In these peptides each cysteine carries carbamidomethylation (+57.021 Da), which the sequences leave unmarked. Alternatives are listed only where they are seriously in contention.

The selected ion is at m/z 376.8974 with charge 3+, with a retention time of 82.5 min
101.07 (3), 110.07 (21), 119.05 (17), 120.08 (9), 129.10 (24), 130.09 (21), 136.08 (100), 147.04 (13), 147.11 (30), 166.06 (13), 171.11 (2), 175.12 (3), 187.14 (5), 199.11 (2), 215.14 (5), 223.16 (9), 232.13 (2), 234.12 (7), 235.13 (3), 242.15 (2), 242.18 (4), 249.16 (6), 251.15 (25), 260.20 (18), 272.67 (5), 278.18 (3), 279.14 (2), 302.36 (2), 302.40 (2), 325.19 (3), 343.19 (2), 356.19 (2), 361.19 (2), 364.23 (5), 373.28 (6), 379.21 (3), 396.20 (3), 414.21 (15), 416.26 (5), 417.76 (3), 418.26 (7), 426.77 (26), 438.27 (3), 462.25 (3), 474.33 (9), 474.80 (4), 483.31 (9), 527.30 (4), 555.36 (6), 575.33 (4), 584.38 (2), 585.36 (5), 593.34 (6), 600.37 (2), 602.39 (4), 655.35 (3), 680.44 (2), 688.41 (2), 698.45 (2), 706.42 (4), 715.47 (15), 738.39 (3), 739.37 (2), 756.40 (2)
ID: YIHLQTLLK (99%)
Mods: none
Elemental formula: C54H89N13O13
Theoretical neutral mass: 1127.6703 Da
Error: +0.1 ppm
Explained intensity: 76%
Bond coverage: 8 of 8
Taxon: Mus musculus
Stretches of unproven order: none
Assigned peaks: 101.07 immonium Q | 110.07 immonium H | 129.10 y1-18 | 130.09 y1-17 | 136.08 immonium Y | 147.11 y1 | 187.14 y3^2+ | 215.14 internal TL | 223.16 internal IH-28 | 242.15 internal LQ | 242.18 y2-18 | 249.16 a2 | 251.15 internal IH | 260.20 y2 | 325.19 internal LQT-18 | 343.19 internal LQT | 364.23 internal IHL | 373.28 y3 | 379.21 internal HLQ | 396.20 b3-18 | 414.21 b3 | 417.76 y7-18^2+ | 418.26 y7-17^2+ | 426.77 y7^2+ | 474.33 y4 | 474.80 y8-17^2+ | 483.31 y8^2+ | 527.30 b4 | 584.38 y5-18 | 585.36 y5-17 | 602.39 y5 | 655.35 b5 | 715.47 y6 | 738.39 b6-18 | 739.37 b6-17 | 756.40 b6

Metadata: Species listed for the study: Mus musculus and Rattus norvegicus. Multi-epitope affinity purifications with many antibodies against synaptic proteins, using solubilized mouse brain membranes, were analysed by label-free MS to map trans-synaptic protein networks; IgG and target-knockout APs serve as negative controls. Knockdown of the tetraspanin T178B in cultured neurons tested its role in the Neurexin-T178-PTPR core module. Conditions of this sample: material: brain membrane fraction; treatment: none (input membranes); method: Q Exactive HF-X, HCD top25. Digestion: trypsin. How were the ions fragmented? By HCD.